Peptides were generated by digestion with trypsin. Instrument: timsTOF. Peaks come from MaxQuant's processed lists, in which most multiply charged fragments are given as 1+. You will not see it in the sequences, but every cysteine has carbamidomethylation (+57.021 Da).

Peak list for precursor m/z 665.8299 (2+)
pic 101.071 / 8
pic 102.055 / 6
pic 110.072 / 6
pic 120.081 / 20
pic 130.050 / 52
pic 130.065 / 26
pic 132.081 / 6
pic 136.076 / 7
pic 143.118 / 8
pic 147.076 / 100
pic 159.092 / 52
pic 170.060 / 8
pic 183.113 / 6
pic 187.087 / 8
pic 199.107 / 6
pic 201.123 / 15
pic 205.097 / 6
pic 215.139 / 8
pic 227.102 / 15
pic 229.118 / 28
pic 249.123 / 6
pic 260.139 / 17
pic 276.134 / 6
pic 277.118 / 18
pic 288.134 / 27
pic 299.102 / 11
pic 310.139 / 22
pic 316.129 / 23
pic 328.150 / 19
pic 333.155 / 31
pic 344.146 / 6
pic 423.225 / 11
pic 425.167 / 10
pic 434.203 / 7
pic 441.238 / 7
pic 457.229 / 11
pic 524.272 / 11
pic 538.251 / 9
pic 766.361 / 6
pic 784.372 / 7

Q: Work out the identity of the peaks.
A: 147.076 y1 +Q; 333.155 y2 +W; 434.203 y3 +T; 229.118 b2 +LD; 457.229 b4 +ID; 784.372 b7 +PET; 130.050 y1-NH3; 316.129 y2-NH3; 766.361 b7-H2O; 201.123 a2; 199.107 int PE-CO; 215.139 int TI; 227.102 int PE; 260.139 int TW-CO; 288.134 int TW; 310.139 int PET-H2O; 328.150 int PET; 344.146 int DID; 101.071 Q immonium; 102.055 E immonium; 159.092 W immonium

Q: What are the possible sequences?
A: {"LDIDPETITWQ": "99%"}

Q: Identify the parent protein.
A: C-1-tetrahydrofolate synthase, cytoplasmic (Mthfd1, Q922D8), residues 521 to 531.

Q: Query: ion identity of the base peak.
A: The ion at m/z 147.076 is y1, corresponding to the last residue (Q), charge 1+.

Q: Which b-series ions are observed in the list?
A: b2, b4 and b7.

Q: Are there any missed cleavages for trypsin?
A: No.